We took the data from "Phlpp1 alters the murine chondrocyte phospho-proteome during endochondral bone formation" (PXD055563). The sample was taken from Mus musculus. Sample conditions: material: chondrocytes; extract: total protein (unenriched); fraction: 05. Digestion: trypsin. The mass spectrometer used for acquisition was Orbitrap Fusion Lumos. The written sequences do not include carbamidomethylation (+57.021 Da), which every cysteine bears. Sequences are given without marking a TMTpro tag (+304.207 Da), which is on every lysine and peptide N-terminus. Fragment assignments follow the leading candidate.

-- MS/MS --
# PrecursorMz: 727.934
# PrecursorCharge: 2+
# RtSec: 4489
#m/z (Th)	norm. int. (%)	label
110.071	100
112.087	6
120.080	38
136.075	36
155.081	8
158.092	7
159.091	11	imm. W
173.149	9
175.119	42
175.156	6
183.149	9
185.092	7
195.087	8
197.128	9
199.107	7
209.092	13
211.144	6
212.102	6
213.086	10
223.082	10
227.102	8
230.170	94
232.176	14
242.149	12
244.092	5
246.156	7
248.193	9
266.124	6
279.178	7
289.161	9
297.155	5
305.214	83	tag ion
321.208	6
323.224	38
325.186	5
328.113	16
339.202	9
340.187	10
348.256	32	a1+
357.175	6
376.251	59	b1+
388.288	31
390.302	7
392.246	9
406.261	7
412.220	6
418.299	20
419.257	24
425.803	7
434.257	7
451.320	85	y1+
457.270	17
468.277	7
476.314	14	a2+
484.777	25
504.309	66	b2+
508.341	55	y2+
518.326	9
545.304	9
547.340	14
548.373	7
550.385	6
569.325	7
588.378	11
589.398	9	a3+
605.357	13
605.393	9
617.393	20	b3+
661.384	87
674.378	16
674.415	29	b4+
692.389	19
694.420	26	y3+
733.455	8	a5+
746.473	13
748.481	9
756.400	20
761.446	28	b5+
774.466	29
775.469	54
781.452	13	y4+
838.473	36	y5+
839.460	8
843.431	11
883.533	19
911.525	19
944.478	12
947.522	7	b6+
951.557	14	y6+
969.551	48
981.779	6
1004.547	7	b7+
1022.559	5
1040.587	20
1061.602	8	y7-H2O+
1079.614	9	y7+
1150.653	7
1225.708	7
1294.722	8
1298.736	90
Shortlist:
#1 AQLGSWGK | near certain
Mods: only the fixed ones; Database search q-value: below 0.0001; Protein: Eukaryotic translation initiation factor 4 gamma 3 (Eif4g3, Q80XI3); Residues: 1065-1072; Organism: Mus musculus; Order taken from the database: none